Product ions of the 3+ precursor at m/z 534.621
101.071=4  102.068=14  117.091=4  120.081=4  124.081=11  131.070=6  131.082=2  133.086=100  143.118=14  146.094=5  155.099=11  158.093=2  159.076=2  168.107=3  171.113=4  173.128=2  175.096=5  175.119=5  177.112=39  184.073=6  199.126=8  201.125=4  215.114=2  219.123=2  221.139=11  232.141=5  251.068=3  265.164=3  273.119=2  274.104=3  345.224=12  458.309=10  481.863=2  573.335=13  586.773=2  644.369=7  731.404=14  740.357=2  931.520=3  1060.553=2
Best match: GLGSQVESLSADILGR
Est. probability: 0.99
PTMs: none; Elemental formula: C67H116N20O25; Intensity explained: 29%; Backbone bonds with an ion: 10 of 15; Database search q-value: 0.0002; Species: Chlorella vulgaris; Stretches of unproven order: G1-L2, G3-V6, S8-L9
Ions assigned: y1+ +R (175.119), y2+ +G (232.141), y3+ +L (345.224), y4+ +I (458.309), y5+ +D (573.335), y6+ +A (644.369), y7+ +S (731.404), y9+ +SL (931.520), y10+ +E (1060.553), b2+ +GL (171.113), y1-NH3+ (158.093), y2-NH3+ (215.114), b8-H2O+ (740.357), a2+ (143.118), int. GSQ (273.119), int. SAD (274.104), Q immonium (101.071)

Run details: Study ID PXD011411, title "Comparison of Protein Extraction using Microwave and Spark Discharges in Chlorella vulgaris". This one is from Chlorella vulgaris. Recorded for this sample: material: whole cells; treatment: spark discharge; extract: pellet; time: directly processed. Proteolysis was carried out with trypsin. Note that the data were acquired on Q Exactive with HCD fragmentation.